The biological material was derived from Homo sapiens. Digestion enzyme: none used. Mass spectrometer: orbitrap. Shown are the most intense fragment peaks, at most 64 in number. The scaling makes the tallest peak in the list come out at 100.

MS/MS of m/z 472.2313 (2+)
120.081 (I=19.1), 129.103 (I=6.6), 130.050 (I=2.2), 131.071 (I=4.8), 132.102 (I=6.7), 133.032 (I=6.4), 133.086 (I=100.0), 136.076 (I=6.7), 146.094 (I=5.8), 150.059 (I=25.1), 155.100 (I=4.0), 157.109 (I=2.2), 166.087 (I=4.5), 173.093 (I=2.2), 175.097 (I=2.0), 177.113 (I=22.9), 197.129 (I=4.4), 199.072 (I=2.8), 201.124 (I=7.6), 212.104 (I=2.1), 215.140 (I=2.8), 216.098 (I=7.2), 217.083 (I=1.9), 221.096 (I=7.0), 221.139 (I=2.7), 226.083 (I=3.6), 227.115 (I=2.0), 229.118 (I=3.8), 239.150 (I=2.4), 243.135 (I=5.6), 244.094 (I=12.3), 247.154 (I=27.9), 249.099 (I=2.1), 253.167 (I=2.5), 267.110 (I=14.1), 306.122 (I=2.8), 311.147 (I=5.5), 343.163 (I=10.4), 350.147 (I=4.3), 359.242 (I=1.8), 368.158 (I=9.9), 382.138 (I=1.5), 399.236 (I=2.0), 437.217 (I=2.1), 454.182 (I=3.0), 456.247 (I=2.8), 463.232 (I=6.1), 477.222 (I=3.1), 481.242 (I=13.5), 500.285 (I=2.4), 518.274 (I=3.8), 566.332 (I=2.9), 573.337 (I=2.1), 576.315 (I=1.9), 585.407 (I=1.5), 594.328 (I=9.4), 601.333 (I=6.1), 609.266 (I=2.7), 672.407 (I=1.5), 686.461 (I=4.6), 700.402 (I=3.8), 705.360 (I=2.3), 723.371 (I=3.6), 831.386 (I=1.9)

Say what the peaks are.
y1 at 150.059, y2 at 221.096, b2 at 267.110, b3 at 368.158, b4 at 481.242, b5 at 594.328, b6 at 723.371, b2-H2O at 249.099, b3-H2O at 350.147, b6-H2O at 705.360, a5 at 566.332, p-H2O^2+ at 463.232

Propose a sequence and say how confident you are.
1) HETILEAM [secure, 99%]

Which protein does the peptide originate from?
Insulin receptor substrate 1 (IRS1, P35568), residues 250 to 257 (not unique: other genes encoding it, 1).

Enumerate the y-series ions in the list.
y1 and y2.

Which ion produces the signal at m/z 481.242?
At m/z 481.242 the ion is b4, which denotes the first 4 residues (HETI), charge 1+.

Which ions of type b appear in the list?
b2, b3, b4, b5 and b6.